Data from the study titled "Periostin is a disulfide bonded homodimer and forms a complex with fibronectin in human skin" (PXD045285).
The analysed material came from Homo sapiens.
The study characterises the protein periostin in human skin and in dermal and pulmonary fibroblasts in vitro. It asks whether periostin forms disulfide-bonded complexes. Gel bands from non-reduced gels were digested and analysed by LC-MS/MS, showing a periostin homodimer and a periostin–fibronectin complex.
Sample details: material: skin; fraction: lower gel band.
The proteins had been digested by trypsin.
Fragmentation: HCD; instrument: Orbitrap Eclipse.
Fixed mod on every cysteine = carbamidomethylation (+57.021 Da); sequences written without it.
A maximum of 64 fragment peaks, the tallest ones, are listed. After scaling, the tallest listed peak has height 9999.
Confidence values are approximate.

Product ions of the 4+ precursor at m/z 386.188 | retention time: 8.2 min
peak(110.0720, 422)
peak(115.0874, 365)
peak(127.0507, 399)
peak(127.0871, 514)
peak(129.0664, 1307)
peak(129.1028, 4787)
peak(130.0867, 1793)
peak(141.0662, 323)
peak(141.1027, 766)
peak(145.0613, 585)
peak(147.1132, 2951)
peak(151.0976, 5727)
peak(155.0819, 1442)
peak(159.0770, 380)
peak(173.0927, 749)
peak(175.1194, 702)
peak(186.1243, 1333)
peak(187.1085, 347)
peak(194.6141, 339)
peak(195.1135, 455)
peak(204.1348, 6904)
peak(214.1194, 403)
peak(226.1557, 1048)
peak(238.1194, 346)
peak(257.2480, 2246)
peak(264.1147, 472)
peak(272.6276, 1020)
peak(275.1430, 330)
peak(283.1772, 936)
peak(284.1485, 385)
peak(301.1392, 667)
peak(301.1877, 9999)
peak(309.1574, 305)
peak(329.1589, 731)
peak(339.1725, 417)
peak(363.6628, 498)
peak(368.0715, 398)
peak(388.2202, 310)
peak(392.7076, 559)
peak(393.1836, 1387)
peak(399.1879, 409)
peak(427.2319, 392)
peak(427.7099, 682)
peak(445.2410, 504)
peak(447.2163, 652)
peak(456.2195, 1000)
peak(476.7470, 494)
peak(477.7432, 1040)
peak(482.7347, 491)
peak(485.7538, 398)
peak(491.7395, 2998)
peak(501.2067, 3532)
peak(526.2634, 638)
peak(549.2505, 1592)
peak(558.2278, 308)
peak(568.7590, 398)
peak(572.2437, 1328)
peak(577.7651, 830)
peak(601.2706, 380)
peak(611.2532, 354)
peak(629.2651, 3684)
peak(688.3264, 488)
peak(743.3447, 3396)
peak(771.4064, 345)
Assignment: GDRGDAGPKGADGSPGK
Probability correct: 0.99
PTMs: none | Calculated mass: 1540.7230 Da | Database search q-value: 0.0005 | Taxon: Homo sapiens | Precursor neutral mass: 1540.723 Da | Order not shown by the fragments: G1-R3, G4-D5
Identified fragments:
127.09 int GP-CO
129.07 int AG
129.10 y1-H2O
130.09 y1-NH3
145.06 a2
147.11 y1
151.10 y3++
155.08 int GP
186.12 y2-H2O
187.11 y2-NH3
194.61 y4++
204.13 y2
214.12 y5-H2O++
226.16 int PK
283.18 y3-H2O
301.19 y3
329.16 b3
363.66 b8++
388.22 y4
427.23 y5-H2O
427.71 b9++
445.24 y5
447.22 b10-H2O++
456.22 b10++
476.75 y11-H2O++
482.73 b11-H2O++
485.75 y11++
491.74 b11++
501.21 b5
526.26 int PKGADG
549.25 b12++
568.76 b13-H2O++
572.24 b6
577.77 b13++
601.27 a7
611.25 b7-H2O
629.27 b7
688.33 y8